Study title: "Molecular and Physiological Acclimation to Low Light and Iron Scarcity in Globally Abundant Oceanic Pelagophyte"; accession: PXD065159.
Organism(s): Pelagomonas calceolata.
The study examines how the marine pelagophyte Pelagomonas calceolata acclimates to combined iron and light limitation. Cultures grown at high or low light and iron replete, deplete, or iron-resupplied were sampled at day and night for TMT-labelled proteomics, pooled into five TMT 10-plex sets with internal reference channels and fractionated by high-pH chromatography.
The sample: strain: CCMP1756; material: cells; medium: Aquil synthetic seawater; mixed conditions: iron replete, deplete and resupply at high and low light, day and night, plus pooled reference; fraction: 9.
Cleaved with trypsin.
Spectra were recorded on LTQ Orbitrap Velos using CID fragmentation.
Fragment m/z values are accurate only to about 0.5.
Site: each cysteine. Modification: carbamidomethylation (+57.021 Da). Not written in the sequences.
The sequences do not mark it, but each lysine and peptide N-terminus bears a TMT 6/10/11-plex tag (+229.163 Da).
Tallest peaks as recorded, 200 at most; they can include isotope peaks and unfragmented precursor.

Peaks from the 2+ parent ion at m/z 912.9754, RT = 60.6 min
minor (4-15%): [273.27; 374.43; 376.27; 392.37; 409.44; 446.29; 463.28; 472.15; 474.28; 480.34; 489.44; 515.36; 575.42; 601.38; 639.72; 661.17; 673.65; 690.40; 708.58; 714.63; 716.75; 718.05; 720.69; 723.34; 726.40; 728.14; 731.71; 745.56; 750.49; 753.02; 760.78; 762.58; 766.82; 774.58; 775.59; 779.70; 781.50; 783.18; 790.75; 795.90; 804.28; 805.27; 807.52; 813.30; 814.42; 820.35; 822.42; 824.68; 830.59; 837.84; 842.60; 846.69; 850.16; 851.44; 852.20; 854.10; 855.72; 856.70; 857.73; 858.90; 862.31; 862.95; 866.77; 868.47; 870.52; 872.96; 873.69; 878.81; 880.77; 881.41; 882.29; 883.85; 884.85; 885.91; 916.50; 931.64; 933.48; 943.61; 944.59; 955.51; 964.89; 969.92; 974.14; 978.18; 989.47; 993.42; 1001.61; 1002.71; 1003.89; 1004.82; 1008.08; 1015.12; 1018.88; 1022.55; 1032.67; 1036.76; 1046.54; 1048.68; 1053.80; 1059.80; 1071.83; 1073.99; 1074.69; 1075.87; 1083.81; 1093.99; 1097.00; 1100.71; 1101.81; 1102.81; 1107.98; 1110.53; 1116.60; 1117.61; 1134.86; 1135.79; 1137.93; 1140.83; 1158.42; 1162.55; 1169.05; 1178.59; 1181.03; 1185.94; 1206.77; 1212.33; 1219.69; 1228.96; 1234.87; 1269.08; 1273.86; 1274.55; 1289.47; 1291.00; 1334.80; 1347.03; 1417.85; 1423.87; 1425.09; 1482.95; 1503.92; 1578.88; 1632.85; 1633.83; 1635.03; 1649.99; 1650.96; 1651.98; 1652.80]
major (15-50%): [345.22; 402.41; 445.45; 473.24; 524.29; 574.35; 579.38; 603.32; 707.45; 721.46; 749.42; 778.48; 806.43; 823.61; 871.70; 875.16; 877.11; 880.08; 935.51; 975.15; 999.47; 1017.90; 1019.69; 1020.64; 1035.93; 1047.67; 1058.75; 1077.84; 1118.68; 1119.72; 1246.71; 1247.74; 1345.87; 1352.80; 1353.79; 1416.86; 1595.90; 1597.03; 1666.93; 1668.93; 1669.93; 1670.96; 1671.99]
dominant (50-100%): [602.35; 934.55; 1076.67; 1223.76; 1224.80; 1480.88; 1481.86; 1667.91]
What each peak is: {"345.22": "b1", "402.41": "b2", "409.44": "y3", "463.28": "y4-NH3", "473.24": "b3", "474.28": "b3 M+1", "480.34": "y4", "574.35": "a4", "579.38": "y5", "602.35": "b4", "603.32": "b4 M+1", "690.40": "y6-NH3", "707.45": "y6", "708.58": "y6 M+1", "721.46": "a5", "749.42": "b5", "750.49": "b5 M+1", "778.48": "y7", "806.43": "b6", "807.52": "b6 M+1", "916.50": "b7-H2O", "934.55": "b7", "935.51": "b7 M+1", "1001.61": "y9-H2O", "1019.69": "y9", "1020.64": "y9 M+1", "1047.67": "b8", "1048.68": "b8 M+1", "1076.67": "y10", "1077.84": "y10 M+1", "1100.71": "b9-H2O", "1118.68": "b9", "1119.72": "b9 M+1", "1223.76": "y11", "1224.80": "y11 M+1", "1246.71": "b10", "1247.74": "b10 M+1", "1334.80": "y12-H2O", "1345.87": "b11", "1347.03": "b11 M+1", "1352.80": "y12", "1353.79": "y12 M+1", "1416.86": "b12", "1417.85": "b12 M+1", "1423.87": "y13", "1480.88": "y14", "1481.86": "y14 M+1", "1503.92": "b13", "1632.85": "b14-H2O", "1633.83": "b14-H2O M+1", "1650.96": "b14", "1651.98": "b14 M+1"}
ID: DGAEFGQLAQVASFR, firm, 99%
PTMs: only the fixed ones | Chemical formula: C78[13C]4H126N21[15N]O25 | Intensity explained: 49% | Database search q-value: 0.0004 | Protein's organism: Pelagomonas calceolata | Precursor neutral mass: 1823.936 Da